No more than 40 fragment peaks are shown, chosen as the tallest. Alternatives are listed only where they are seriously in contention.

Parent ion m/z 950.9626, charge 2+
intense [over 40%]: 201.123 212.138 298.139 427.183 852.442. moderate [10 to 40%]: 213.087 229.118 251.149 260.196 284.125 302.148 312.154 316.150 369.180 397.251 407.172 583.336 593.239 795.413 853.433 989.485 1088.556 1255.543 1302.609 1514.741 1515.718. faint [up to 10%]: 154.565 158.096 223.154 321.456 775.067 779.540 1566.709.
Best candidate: DISAPDVDVHGPDWHLK (99%)
PTMs: none
Calculated monoisotopic mass: 1899.9115 Da
Mass error: -0.5 ppm
Cleavages seen: 10 of 16
Source protein: Neuroblast differentiation-associated protein AHNAK (AHNAK, Q09666)
Position in protein: 1365-1381
Measured neutral mass: 1899.911 Da
Specificity: one end was not made by the enzyme
Peak assignments:
a(2): 201.123
PD internal: 213.087
HL-CO internal: 223.154
b(2): 229.118
HL internal: 251.149
y(2): 260.196
APD internal: 284.125
b(3)-H2O: 298.139
PDV internal: 312.154
b(3): 316.150
b(4)-H2O: 369.180
y(3): 397.251
PDVD internal: 427.183
y(4): 583.336
y(6): 795.413
y(7): 852.442
y(8): 989.485
y(9): 1088.556
y(13): 1514.741

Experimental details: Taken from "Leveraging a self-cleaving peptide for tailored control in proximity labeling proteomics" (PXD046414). Biological source: Homo sapiens. Conditions of this sample: material: cells; extract: streptavidin pull-down of biotinylated proteins. Digested with trypsin. Acquired on Q Exactive HF. Where isotope peaks gave a fragment's charge, it was converted to its singly charged m/z.